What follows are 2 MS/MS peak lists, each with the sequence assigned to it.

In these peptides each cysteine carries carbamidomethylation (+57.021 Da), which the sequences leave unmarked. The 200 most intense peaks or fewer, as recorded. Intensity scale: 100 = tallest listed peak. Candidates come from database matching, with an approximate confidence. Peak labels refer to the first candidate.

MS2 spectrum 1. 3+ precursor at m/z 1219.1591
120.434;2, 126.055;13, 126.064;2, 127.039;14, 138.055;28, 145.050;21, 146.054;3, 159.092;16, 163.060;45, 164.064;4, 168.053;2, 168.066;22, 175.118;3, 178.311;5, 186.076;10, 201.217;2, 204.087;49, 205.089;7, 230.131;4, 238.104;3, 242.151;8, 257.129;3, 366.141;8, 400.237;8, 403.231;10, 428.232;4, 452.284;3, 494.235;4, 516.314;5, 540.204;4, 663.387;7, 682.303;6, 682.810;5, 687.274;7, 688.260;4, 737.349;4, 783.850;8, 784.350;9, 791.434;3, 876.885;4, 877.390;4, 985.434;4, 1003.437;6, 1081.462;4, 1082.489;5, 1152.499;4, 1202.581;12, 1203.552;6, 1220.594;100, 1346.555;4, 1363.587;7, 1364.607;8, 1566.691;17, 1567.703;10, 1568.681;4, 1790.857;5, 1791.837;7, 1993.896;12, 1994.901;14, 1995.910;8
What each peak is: 138.055 = HexNAc fragment oxonium; 159.092 = immonium W; 168.066 = HexNAc-2H2O oxonium; 175.118 = y(1); 186.076 = HexNAc-H2O oxonium; 204.087 = HexNAc oxonium; 205.089 = HexNAc oxonium+i; 242.151 = b(3); 366.141 = HexHexNAc oxonium; 428.232 = b(4); 494.235 = y(4); 682.303 = y(12)(2+); 682.810 = y(12)(2+)+i; 737.349 = y(6); 1081.462 = y(9); 1152.499 = y(10); 1346.555 = y(12)-NH3; 1363.587 = y(12); 1790.857 = Y0; 1993.896 = Y1; 1994.901 = Y1+i; 1995.910 = Y1+2i
Proposed peptides:
* VAAWPN(HexNAc2Hex9)ATENGWGFDR	0.90
Modifications: an N-glycan of composition HexNAc2Hex9 on N6
Explained intensity: 38%
Measured neutral mass: 3654.455 Da

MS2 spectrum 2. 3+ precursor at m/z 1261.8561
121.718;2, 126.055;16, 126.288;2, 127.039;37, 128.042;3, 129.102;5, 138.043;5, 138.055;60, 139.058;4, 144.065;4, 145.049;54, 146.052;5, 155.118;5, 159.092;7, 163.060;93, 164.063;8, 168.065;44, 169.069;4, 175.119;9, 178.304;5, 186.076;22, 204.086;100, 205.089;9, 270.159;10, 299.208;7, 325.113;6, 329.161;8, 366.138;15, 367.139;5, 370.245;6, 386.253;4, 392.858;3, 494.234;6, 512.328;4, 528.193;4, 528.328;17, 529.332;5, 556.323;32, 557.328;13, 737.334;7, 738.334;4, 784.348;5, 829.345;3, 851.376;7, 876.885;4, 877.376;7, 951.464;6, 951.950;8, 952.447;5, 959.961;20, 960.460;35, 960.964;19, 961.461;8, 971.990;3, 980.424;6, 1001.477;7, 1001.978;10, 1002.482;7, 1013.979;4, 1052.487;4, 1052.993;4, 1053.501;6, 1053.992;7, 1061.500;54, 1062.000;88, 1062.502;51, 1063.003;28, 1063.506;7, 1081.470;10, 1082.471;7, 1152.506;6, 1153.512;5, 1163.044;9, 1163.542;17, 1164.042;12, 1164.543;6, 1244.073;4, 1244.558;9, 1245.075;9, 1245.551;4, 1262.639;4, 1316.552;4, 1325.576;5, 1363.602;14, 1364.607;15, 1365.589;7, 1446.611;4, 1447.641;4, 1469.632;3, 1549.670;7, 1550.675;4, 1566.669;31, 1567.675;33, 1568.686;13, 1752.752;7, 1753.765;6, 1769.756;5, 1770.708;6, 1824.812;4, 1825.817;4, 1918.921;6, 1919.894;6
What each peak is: 138.055 = HexNAc fragment oxonium; 139.058 = HexNAc fragment oxonium+i; 144.065 = HexNAc fragment oxonium; 159.092 = immonium W; 168.065 = HexNAc-2H2O oxonium; 169.069 = HexNAc-2H2O oxonium+i; 175.119 = y(1); 186.076 = HexNAc-H2O oxonium; 204.086 = HexNAc oxonium; 205.089 = HexNAc oxonium+i; 299.208 = b(3); 329.161 = internal-AAW; 366.138 = HexHexNAc oxonium; 367.139 = HexHexNAc oxonium+i; 370.245 = b(4); 494.234 = y(4); 528.193 = Hex2HexNAc oxonium; 528.328 = a(5); 529.332 = a(5)+i; 556.323 = b(5); 557.328 = b(5)+i; 737.334 = y(6); 738.334 = y(6)+i; 851.376 = y(7); 959.961 = Y0(2+); 960.460 = Y0(2+)+i; 960.964 = Y0(2+)+2i; 961.461 = Y0(2+)+3i; 980.424 = y(8); 1061.500 = Y1(2+); 1062.000 = Y1(2+)+i; 1062.502 = Y1(2+)+2i; 1063.003 = Y1(2+)+3i; 1081.470 = y(9); 1082.471 = y(9)+i; 1152.506 = y(10); 1153.512 = y(10)+i; 1163.044 = Y2(2+); 1163.542 = Y2(2+)+i; 1164.042 = Y2(2+)+2i; 1164.543 = Y2(2+)+3i; 1244.073 = Y3(2+); 1363.602 = y(12); 1364.607 = y(12)+i; 1549.670 = y(13); 1550.675 = y(13)+i; 1918.921 = Y0
Proposed peptides:
* KVAAWPN(HexNAc2Hex9)ATENGWGFDR	0.90
Modifications: an N-glycan of composition HexNAc2Hex9 on N7
Explained intensity: 61%
Measured neutral mass: 3782.546 Da

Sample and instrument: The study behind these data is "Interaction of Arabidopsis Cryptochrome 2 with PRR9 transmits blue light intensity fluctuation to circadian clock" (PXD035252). Organism(s): Arabidopsis thaliana. The protease here was trypsin. Instrument used: Orbitrap Fusion Lumos. Fragmentation used: HCD.